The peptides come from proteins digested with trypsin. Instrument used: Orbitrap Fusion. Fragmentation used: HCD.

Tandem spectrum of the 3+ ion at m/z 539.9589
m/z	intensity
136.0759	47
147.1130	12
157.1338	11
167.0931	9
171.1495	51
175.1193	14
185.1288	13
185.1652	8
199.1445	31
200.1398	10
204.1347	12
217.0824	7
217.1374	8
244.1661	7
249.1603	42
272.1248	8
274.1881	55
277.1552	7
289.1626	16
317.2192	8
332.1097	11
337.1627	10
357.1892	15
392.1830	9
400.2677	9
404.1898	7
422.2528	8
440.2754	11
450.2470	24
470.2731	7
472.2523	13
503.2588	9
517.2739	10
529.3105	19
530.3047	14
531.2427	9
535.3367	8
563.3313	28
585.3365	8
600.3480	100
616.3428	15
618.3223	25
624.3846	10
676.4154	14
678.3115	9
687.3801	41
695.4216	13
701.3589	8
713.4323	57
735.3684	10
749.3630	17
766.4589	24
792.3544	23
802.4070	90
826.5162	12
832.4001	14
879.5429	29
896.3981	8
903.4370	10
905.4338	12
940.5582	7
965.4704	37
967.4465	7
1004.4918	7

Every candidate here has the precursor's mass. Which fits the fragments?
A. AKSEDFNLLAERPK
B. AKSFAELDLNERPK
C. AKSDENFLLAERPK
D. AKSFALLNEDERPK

A, AKSEDFNLLAERPK.

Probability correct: 99%
Peak labels:
147.1130  y1
200.1398  b2
244.1661  y2
332.1097  internal-SED
357.1892  internal-AER
400.2677  y3
470.2731  internal-LAER
529.3105  y4
531.2427  b5
600.3480  y5
678.3115  b6
695.4216  y6-H2O
701.3589  y12-NH3^2
713.4323  y6
792.3544  b7
826.5162  y7
905.4338  b8
940.5582  y8